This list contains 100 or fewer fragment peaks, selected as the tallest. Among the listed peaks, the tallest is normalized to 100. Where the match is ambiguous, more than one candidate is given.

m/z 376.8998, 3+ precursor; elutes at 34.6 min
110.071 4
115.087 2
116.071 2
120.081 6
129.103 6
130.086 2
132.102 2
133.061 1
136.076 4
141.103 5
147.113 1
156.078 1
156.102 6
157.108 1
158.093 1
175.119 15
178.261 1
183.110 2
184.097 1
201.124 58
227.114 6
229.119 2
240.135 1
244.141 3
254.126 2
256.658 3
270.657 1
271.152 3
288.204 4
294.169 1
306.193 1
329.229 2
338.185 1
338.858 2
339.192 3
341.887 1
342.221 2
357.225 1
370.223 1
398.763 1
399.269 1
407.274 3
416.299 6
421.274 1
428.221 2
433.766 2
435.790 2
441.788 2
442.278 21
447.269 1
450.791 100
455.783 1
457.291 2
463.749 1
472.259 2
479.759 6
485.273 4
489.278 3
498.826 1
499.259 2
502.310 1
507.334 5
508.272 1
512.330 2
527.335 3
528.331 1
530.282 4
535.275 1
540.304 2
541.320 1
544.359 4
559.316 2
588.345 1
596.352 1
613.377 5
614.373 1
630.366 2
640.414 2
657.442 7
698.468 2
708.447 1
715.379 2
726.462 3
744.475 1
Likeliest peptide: DISRIQKIR
Probability: 0.99
Mods: none
Formula: C48H89N17O14
Monoisotopic mass: 1127.6775 Da
Precursor error: +0.1 ppm
Explained intensity: 63%
Bond coverage: 8 of 8
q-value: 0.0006
Taxon: Homo sapiens
Peak annotations: 450.791 -> y7++, 201.124 -> a2, 442.278 -> y7-NH3++, 175.119 -> y1, 657.442 -> y5, 416.299 -> y3, 507.334 -> y8++, 544.359 -> y4, 288.204 -> y2, 244.141 -> internal SR, 407.274 -> y6++, 527.335 -> y4-NH3, 229.119 -> b2, 329.229 -> y5++, 441.788 -> y7-H2O++, 640.414 -> y5-NH3, 399.269 -> y3-NH3, 398.763 -> y6-NH3++, 158.093 -> y1-NH3, 357.225 -> internal ISR, 157.108 -> y1-H2O

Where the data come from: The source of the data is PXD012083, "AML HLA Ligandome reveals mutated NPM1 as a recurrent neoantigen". The specimen is from Homo sapiens. The sample: clinical group: acute myeloid leukemia; extract: HLA-bound peptides (immunoprecipitation). The samples were not digested with a protease. Fragmentation was done with HCD.